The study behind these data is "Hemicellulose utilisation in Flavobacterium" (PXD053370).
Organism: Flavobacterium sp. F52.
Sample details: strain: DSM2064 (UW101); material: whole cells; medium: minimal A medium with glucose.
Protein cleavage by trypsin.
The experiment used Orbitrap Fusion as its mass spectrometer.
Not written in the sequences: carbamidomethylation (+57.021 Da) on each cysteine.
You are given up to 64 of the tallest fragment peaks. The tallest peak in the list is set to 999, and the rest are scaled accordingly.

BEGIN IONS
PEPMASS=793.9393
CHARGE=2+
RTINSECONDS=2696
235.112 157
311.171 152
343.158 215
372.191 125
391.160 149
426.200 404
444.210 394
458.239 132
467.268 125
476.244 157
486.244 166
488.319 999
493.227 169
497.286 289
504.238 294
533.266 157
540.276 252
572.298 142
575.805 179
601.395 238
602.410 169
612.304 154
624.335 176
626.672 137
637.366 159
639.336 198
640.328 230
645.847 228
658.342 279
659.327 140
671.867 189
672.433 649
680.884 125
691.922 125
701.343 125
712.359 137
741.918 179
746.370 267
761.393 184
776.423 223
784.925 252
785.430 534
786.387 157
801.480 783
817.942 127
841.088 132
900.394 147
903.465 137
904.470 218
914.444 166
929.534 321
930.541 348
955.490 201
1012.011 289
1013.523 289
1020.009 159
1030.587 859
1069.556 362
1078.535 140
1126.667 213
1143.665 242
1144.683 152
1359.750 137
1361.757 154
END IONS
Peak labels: y_4 at 488.319; y_5 +I at 601.395; y_6 +A at 672.433; y_7 +E at 801.480; y_8 +Q at 929.534; y_9 +T at 1030.587; y_10 +L at 1143.665; y_12 +DT at 1359.750; b_3 +NID at 343.158; b_4 +T at 444.210; b_6 +LT at 658.342; b_7 +Q at 786.387; y_10-NH3 at 1126.667; y_12-NH3++ at 671.867; b_4-H2O at 426.200; b_5-NH3 at 540.276; b_6-H2O at 640.328; prec-H2O++ at 784.925; prec-NH3++ at 785.430; y_8 isotope at 930.541
Top hit: NIDTLTQEAISLLR - 99%
Modifications: none
Calculated mass: 1585.8675 Da
Precursor error: -2.2 ppm
Matched intensity: 50%
Cleavages seen: 9 of 13
Precursor neutral mass: 1585.864 Da